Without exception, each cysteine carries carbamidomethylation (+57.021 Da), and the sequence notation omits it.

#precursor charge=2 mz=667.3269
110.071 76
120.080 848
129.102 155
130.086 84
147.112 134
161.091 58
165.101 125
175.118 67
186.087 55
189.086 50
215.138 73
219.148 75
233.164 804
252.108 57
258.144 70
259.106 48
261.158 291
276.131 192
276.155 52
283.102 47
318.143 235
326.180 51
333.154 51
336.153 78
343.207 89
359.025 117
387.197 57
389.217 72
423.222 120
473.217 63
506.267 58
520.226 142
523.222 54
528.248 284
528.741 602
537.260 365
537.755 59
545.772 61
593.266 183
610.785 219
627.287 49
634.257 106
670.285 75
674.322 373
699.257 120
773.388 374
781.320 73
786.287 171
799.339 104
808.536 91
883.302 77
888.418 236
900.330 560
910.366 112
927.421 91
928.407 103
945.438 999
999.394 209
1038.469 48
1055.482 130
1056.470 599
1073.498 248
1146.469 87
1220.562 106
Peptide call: IFQGN(deam)VHNFEK (confidence 99%)
Theoretical neutral mass: 1332.6463 Da | Bond coverage: 10 of 10 | Protein match: U5 small nuclear ribonucleoprotein 40 kDa protein (SNRNP40, Q96DI7) | Protein positions: 276-286 | Precursor neutral mass: 1332.639 Da | Order not shown by the fragments: none
Peak assignments:
imm. H 110.071
imm. F 120.080
y1-H2O 129.102
y1-NH3 130.086
y1 147.112
internal QG 186.087
a2 233.164
internal HN 252.108
y2-H2O 258.144
b2 261.158
internal FQ 276.131
y2 276.155
internal FQG 333.154
y6++ 387.197
b3 389.217
y3 423.222
y8++ 473.217
y9-H2O++ 528.248
y9-NH3++ 528.741
y4 537.260
y10++ 610.785
y5 674.322
y6 773.388
y7 888.418
y8-H2O 927.421
y8-NH3 928.407
y8 945.438
y9-H2O 1055.482
y9-NH3 1056.470
y9 1073.498
y10 1220.562

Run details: Sampled organism(s): Homo sapiens. The protease used was trypsin. The spectra were recorded with HCD fragmentation.